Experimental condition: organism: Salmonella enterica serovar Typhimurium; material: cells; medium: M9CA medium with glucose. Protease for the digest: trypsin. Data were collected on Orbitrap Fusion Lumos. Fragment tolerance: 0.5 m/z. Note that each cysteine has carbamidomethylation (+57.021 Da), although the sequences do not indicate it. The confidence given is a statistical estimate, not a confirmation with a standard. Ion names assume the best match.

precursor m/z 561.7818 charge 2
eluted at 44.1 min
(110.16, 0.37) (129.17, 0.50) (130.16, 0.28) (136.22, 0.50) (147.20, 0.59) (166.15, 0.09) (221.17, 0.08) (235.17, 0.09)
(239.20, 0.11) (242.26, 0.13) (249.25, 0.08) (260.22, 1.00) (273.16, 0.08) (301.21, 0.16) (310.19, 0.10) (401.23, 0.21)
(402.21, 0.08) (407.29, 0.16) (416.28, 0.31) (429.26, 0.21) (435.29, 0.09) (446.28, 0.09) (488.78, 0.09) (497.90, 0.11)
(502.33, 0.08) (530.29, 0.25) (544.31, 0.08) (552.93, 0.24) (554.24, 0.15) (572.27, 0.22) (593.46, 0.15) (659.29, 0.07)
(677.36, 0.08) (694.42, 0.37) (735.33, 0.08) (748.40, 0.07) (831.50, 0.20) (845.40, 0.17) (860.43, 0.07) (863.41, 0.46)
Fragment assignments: y1 +K at 147.20, y2 +L at 260.22, y4 +AD at 446.28, y5 +F at 593.46, y6 +T at 694.42, y7 +H at 831.50, y7^2 at 416.28, y8^2 +Y at 497.90, b2 +GA at 129.17, b4 +YH at 429.26, b5 +T at 530.29, b6 +F at 677.36, b7 +A at 748.40, b8 +D at 863.41, y2-H2O at 242.26, y7-H2O^2 at 407.29, b6-H2O at 659.29, b8-H2O at 845.40, a4 at 401.23, a5 at 502.33, b9^2 or y8-H2O^2 at 488.78, prec-H2O^2 at 552.93, immonium H at 110.16, immonium Y at 136.22
Leading candidate: GAYHTFADLK (prob. 0.99)
Modifications: none | Chemical formula: C52H75N13O15 | Calculated monoisotopic mass: 1121.5506 Da | Cleavages seen: 8 of 9 | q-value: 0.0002 | Observed mass: 1121.549 Da | Order not shown by the fragments: G1-A2